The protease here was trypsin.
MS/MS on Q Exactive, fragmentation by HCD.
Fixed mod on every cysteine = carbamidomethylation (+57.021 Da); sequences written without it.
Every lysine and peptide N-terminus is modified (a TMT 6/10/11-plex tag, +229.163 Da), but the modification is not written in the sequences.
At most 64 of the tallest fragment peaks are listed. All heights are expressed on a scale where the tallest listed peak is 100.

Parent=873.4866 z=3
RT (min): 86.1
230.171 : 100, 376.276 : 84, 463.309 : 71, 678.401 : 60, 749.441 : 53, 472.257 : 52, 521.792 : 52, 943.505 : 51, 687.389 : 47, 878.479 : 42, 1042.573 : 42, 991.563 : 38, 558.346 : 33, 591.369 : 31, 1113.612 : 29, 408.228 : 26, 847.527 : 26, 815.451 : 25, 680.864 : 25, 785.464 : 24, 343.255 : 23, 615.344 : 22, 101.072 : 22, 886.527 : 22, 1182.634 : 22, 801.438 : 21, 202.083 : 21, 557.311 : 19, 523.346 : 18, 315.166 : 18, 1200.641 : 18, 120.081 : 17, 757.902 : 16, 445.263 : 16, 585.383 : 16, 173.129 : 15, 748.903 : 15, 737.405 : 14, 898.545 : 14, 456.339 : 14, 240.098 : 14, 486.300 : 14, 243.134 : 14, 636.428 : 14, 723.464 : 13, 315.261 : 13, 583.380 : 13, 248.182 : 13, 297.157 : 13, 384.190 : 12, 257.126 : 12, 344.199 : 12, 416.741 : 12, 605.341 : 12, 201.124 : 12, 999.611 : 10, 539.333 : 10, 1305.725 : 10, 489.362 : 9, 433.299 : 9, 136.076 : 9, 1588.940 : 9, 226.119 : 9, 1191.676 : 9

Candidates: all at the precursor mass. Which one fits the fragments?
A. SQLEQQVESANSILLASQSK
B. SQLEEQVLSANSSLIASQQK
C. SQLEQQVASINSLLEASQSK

C.

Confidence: near certain, 99%
Assigned peaks: Imm-Q (101.072), int(SI-CO) (173.129), int(SI) (201.124), int(NS) (202.083), intact tag (230.171), int(LE) (243.134), int(QQ) (257.126), int(SIN-H2O) (297.157), int(SIN) (315.166), y1 (376.276), b2 (445.263), y2 (463.309), b3 (558.346), y3 (591.369), y4 (678.401), b4 (687.389), y5 (749.441), b5 (815.451), y6 (878.479), b6 (943.505), y7 (991.563), b7 (1042.573), b8 (1113.612), b9-H2O (1182.634), y9 (1191.676), b9 (1200.641), y10 (1305.725)